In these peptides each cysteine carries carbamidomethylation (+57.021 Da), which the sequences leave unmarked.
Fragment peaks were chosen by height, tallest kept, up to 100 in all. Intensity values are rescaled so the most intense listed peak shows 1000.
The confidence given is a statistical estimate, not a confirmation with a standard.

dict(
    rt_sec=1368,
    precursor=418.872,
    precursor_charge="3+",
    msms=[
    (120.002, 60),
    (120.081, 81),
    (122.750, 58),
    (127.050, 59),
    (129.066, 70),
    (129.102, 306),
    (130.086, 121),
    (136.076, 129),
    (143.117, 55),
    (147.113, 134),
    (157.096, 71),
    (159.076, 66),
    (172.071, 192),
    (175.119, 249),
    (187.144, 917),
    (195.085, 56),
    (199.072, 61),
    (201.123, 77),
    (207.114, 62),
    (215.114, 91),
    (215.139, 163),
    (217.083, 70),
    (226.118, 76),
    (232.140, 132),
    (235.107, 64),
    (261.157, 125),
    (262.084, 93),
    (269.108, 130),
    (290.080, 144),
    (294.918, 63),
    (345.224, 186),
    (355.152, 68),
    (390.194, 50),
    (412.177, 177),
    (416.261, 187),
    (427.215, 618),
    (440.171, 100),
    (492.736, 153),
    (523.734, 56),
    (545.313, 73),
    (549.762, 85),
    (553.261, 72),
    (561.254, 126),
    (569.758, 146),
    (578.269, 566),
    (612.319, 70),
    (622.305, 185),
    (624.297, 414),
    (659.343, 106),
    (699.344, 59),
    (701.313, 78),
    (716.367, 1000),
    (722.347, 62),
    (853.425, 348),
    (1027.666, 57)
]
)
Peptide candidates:
1. VGNMHGNEALGR (prob. 99%)
Modifications: none | Formula: C50H83N19O17S | Calculated mass: 1253.5935 Da | Share of listed intensity explained: 52% | Bond coverage: 10 of 11 | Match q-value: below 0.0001
Fragment assignments:
* 129.102 = a(2)
* 157.096 = b(2)
* 172.071 = internal GN
* 175.119 = y(1)
* 215.114 = y(2)-17
* 232.140 = y(2)
* 269.108 = internal MH
* 345.224 = y(3)
* 416.261 = y(4)
* 427.215 = y(8)^2
* 440.171 = internal GNMH
* 492.736 = y(9)^2
* 549.762 = y(10)^2
* 569.758 = y(11)-17^2
* 578.269 = y(11)^2
* 659.343 = y(6)
* 699.344 = y(7)-17
* 716.367 = y(7)
* 853.425 = y(8)

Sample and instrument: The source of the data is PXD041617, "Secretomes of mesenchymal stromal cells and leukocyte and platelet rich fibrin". Origin (species): Homo sapiens. Recorded for this sample: material: L-PRF conditioned medium; extract: conditioned medium, 3 kDa ultrafiltration. Digestion enzyme: trypsin. Instrument: LTQ Orbitrap Elite, HCD.